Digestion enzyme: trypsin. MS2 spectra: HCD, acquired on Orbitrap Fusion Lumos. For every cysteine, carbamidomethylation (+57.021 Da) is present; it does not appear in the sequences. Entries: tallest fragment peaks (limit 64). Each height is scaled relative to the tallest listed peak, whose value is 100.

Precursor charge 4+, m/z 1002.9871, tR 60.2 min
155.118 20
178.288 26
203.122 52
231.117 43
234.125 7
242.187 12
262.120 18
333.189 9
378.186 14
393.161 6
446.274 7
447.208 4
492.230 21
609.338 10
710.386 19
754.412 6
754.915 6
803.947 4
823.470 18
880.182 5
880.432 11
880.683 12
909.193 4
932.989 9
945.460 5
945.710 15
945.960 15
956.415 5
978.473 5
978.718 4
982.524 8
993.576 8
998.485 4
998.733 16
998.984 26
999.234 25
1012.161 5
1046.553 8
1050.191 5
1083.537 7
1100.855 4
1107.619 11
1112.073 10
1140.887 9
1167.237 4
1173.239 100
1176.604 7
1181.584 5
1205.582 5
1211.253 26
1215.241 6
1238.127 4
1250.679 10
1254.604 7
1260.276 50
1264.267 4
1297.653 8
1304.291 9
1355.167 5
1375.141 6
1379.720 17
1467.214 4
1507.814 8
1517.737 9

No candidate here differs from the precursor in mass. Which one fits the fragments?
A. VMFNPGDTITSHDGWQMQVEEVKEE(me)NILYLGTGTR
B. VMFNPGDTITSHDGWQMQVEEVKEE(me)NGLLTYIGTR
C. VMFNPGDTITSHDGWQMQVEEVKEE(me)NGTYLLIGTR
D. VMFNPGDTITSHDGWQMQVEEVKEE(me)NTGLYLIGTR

B.

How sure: 85%
Other possibilities: VMFNPGDTITSHDGWQMQVEEVKE(me)ENGLLTYIGTR (5%)
Marked peaks (top candidate): a(2) (203.122), b(2) (231.117), internal FN-CO (234.125), internal FN (262.120), y(3) (333.189), b(3) (378.186), internal MFN (393.161), y(4) (446.274), b(4) (492.230), y(5) (609.338), y(6) (710.386), y(13)++ (754.412), y(13)++ 13C (754.915), y(14)++ (803.947), y(7) (823.470), y(16)++ (932.989), y(33)++++ (945.460), y(33)++++ 13C (945.710), y(33)++++ 13C2 (945.960), y(25)+++ (978.473), y(17)++ (982.524), y(9) (993.576), prec-H2O++++ (998.485), prec-NH3++++ (998.733), prec-NH3++++ 13C (998.984), prec-NH3++++ 13C2 (999.234), y(26)+++ (1012.161), y(18)++ (1046.553), y(28)+++ (1083.537), y(10) (1107.619), y(19)++ (1112.073), y(30)+++ (1140.887), y(31)+++ (1173.239), y(32)+++ (1211.253), y(11) (1250.679), y(33)+++ (1260.276), y(22)++ (1297.653), y(23)++ (1355.167), y(12) (1379.720), y(25)++ (1467.214), y(13) (1507.814), y(26)++ (1517.737)